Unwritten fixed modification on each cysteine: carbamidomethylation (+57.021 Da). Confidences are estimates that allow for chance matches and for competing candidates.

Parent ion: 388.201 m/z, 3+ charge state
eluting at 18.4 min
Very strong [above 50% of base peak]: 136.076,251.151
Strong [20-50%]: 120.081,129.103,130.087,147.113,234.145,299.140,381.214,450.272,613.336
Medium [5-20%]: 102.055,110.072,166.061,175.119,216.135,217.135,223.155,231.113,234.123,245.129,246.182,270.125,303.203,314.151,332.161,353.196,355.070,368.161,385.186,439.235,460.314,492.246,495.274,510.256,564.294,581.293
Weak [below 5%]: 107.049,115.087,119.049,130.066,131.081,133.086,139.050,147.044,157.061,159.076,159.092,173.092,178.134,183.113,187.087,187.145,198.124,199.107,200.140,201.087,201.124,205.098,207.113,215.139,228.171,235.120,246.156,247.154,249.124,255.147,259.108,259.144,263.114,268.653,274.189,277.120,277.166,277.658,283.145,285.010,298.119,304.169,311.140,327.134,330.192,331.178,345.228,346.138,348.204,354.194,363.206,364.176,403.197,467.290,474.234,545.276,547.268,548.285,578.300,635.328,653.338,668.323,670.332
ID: LHPFSAEFSK (99%)
Modifications: none; Chemical formula: C55H79N13O15; Intensity explained: 42%; Bond coverage: 8 of 9; Protein match: 2,4-dienoyl-CoA reductase (VC_1993, Q9KQK5); Organism: Vibrio cholerae; Observed mass: 1161.581 Da; Residues the ladder does not order: L1-H2
Peak identities: 147.113: y1, 234.145: y2, 381.214: y3, 510.256: y4, 581.293: y5, 668.323: y6, 251.151: b2, 348.204: b3, 495.274: b4, 653.338: b6, 129.103: y1-H2O, 130.087: y1-NH3, 216.135: y2-H2O, 363.206: y3-H2O, 492.246: y4-H2O, 330.192: b3-H2O, 564.294: b5-H2O, 635.328: b6-H2O, 223.155: a2, 314.151: int(PFS-H2O), 332.161: int(PFS), 403.197: int(PFSA), 102.055: E immonium, 110.072: H immonium, 120.081: F immonium

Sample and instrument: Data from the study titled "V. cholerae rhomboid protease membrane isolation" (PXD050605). Sample source (organism): Vibrio cholerae O1 biovar El Tor str. N16961. Sample details: strain: N16961; material: membrane fraction; fraction: gel band 10. The proteins were cleaved with trypsin. Instrument: Orbitrap Fusion Lumos.